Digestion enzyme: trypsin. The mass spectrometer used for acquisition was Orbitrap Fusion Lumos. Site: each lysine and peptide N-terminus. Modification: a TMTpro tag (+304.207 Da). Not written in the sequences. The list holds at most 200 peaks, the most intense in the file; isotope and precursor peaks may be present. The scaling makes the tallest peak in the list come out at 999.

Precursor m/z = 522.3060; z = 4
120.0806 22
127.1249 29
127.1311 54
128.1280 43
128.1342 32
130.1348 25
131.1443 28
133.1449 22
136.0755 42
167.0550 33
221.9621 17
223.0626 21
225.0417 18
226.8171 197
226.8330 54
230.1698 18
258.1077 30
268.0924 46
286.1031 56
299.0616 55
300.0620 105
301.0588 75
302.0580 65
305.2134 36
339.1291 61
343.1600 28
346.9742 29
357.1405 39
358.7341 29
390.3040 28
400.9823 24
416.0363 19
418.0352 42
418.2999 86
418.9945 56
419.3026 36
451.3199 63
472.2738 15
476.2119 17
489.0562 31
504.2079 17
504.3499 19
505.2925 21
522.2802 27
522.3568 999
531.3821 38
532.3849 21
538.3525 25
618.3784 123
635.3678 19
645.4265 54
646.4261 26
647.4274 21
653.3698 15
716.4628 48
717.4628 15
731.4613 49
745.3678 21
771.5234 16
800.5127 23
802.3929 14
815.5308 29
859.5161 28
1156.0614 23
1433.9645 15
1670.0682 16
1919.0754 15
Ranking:
- LINAVQDVYLDSK, 0.99
Formula: C82[13C]14H158N18[15N]4O28 | Mass error: -0.9 ppm | Backbone bonds with an ion: 7 of 12 | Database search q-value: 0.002
What each peak is:
- tag reporter, 127.12
- tag reporter, 127.13
- tag reporter, 128.13
- tag reporter, 128.13
- tag reporter, 130.13
- tag reporter, 131.14
- tag reporter, 133.14
- imm(Y), 136.08
- intact tag, 305.21
- int. VQD, 343.16
- a(1)+, 390.30
- b(1)+, 418.30
- b(1)+ isotope, 419.30
- y(1)+, 451.32
- b(2)+, 531.38
- b(2)+ isotope, 532.38
- y(2)+, 538.35
- y(3)-H2O+, 635.37
- b(3)+, 645.43
- b(3)+ isotope, 646.43
- b(3)+ 2nd isotope, 647.43
- b(4)+, 716.46
- b(4)+ isotope, 717.46
- b(5)+, 815.53